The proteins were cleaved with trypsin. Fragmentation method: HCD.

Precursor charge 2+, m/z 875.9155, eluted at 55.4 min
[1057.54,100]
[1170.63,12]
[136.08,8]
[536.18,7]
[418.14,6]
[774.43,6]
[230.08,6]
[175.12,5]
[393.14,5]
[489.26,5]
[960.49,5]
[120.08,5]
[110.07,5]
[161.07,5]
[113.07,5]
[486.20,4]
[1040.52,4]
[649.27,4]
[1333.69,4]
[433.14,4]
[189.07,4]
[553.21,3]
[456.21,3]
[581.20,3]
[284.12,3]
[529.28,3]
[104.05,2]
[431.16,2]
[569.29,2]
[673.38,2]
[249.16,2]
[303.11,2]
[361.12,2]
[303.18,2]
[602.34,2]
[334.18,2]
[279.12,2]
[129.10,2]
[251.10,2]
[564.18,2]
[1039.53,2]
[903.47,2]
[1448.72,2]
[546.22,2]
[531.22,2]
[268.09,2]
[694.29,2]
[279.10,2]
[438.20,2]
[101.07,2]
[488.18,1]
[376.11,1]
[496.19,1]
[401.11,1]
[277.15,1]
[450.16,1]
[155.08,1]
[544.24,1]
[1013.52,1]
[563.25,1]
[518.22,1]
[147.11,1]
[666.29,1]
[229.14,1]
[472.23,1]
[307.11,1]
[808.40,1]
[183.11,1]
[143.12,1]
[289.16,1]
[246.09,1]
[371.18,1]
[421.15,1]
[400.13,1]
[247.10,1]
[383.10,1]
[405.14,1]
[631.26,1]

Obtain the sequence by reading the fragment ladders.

The neutral mass of the precursor (m/z 875.9155, 2+) is 1749.816 Da.

y ions read from the C-terminal end; the starting point is water plus a proton (19.018):
y1 175.12: +156.10 = R
y2 303.18: +128.06 = Q
y3 489.26: +186.08 = W
y4 602.34: +113.08 = L/I
y5 673.38: +71.04 = A
y6 774.43: +101.05 = T
y7 903.47: +129.04 = E
y8 960.49: +57.02 = G
y9 1057.54: +97.05 = P
y10 1170.63: +113.09 = L/I
y11 1333.69: +163.06 = Y
y12 1448.72: +115.03 = D
Subtracting the last y ion from MH+: 302.10 = a gap, left open

In the b series, reading runs from the N-terminus and begins at a proton (1.007):
b2 189.07: +188.06 = a mass that would fit G + M, or S + T
b3 303.11: +114.04 = N
b4 418.14: +115.03 = D
b5 581.20: +163.06 = Y
b6 694.29: +113.09 = L/I

These steps get as far as {188.06}NDYLPGETALWQR, leaving the gaps open. Each L may be isoleucine.

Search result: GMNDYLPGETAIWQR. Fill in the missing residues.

GM accounts for the 188.06 gap (calc. 188.062).
Whole peptide: calculated 1749.814 Da, measured 1749.816.

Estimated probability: 99%
Fragment ions: Q immonium 101.07, M immonium 104.05, Y immonium 136.08, PG internal 155.08, a_2+ 161.07, y_1+ 175.12, b_2+ 189.07, ND internal 230.08, MN internal 246.09, YL-CO internal 249.16, DY-CO internal 251.10, YL internal 277.15, DY internal 279.10, PGE internal 284.12, b_3+ 303.11, y_2+ 303.18, MND internal 361.12, NDY internal 393.14, b_4-H2O+ 400.13, b_4-NH3+ 401.11, b_4+ 418.14, PGETA internal 456.21, y_3-NH3+ 472.23, y_3+ 489.26, y_9++ 529.28, a_5+ 553.21, b_5-NH3+ 564.18, PGETAI internal 569.29, b_5+ 581.20, y_4+ 602.34, a_6+ 666.29, y_5+ 673.38, b_6+ 694.29, y_6+ 774.43, y_7+ 903.47, y_8+ 960.49, y_9-H2O+ 1039.53, y_9-NH3+ 1040.52, y_9+ 1057.54, y_10+ 1170.63, y_11+ 1333.69, y_12+ 1448.72